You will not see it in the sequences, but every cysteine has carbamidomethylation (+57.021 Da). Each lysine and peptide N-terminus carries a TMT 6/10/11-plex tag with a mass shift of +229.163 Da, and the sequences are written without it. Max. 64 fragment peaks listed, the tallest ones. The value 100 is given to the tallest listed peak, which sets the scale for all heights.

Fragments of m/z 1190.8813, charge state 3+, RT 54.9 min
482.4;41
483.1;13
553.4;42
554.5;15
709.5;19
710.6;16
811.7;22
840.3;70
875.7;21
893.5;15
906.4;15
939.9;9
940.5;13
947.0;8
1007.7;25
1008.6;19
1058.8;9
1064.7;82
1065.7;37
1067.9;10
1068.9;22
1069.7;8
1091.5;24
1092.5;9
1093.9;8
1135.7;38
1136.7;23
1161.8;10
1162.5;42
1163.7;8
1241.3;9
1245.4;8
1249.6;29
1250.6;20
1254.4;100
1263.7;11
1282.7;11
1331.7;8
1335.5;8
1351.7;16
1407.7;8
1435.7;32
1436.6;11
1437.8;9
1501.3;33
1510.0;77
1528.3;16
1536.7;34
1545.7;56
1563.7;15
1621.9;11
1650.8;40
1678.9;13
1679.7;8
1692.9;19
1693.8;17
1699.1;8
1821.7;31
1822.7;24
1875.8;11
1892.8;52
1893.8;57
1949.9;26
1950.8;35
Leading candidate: EDETSDGQASGEQEEAGPSSSQAGPSNGVAPLPR
Posterior probability: 99%
Molecular formula: C141[13C]4H229N42[15N]O62
Calculated mass: 3569.6193 Da
Mass error: +0.8 ppm
Explained intensity: 83%
Bonds covered: 19 of 33
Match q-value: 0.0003
Protein match: tRNA-splicing endonuclease subunit Sen34 (TSEN34, Q9BSV6)
Measured neutral mass: 3569.622 Da
Order taken from the database: E1-D6, G7-Q8, G11-E12, P18-S19, P25-N27, G28-V29, P31-P33
Labelled peaks: y4 = 482.4, y5 = 553.4, y7 = 709.5, y10 = 1007.7, y11 = 1064.7, y12 = 1135.7, y13 = 1263.7, y15 = 1437.8, y17 = 1621.9, y17(2+) = 811.7, y18 = 1678.9, y18(2+) = 840.3, y19(2+) = 875.7, y20(2+) = 939.9, y22(2+) = 1068.9, y24(2+) = 1161.8, b6 = 906.4, b8 = 1091.5, b9 = 1162.5, b10 = 1249.6, b12 = 1435.7, b13 = 1563.7, b14 = 1692.9, b15 = 1821.7, b16 = 1892.8, b16(2+) = 947.0, b17 = 1949.9, b23(2+) = 1254.4, b24(2+) = 1282.7, b29(2+) = 1510.0, b33(2+) = 1699.1, y9-NH3 = 893.5, b16-NH3 = 1875.8, b30(2+) or b13-H2O = 1545.7, y5 M+1 = 554.5, y10 M+1 = 1008.6, y11 M+1 = 1065.7, b8 M+1 = 1092.5, y12 M+1 = 1136.7, b10 M+1 = 1250.6, b12 M+1 = 1436.6, y18 M+1 = 1679.7, b14 M+1 = 1693.8, b15 M+1 = 1822.7, b16 M+1 = 1893.8, b17 M+1 = 1950.8

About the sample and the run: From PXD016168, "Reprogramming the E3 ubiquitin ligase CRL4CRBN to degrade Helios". Species: Homo sapiens. Experimental condition: run type: fraction series; strain: Jurkat; material: cells; health: T-cell acute lymphoblastic leukemia cell line; time: 4 hours; tmt channels: vehicle (DMSO) x3, ALV1 1 µM, ALV2 1 µM; fraction: 13. Enzymatic digestion was performed using trypsin. Instrument = Orbitrap Fusion Lumos; fragmentation = CID. Fragment masses are of low resolution, good to about 0.5 m/z.